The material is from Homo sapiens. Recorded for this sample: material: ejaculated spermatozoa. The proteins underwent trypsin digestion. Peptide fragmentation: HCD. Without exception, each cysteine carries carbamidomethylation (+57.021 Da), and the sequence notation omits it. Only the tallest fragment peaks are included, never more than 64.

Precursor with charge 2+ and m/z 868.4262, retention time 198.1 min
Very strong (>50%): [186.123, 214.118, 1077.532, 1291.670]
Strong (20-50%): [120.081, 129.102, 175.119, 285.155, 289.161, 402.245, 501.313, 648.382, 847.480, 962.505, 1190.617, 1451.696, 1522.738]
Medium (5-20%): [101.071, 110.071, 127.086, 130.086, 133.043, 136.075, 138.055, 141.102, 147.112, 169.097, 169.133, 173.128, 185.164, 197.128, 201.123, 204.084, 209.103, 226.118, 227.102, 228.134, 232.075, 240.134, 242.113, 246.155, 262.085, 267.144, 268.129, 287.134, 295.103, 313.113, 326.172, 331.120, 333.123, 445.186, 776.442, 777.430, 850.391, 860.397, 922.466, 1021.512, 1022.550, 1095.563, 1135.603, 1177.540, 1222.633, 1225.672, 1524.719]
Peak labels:
175.12,y1 +R
289.16,y2 +N
402.25,y3 +L
501.31,y4 +V
648.38,y5 +F
776.44,y6 +Q
847.48,y7 +A
962.51,y8 +D
1077.53,y9 +D
1190.62,y10 +L
1291.67,y11 +T
1451.70,y12 +C
1522.74,y13 +A
214.12,b2 +NV
285.16,b3 +A
445.19,b4 +C
267.14,b3-H2O
268.13,b3-NH3
186.12,a2
228.13,internal LN
232.08,internal AC
262.09,internal CT
333.12,internal ACT
101.07,Q immonium
120.08,F immonium
133.04,C(cam) immonium
Likeliest peptide: NVACTLDDAQFVLNR (confident, 99%)
Chemical formula: C73H118N22O25S | Theoretical neutral mass: 1734.8359 Da | Share of listed intensity explained: 68% | Stretches of unproven order: N1-V2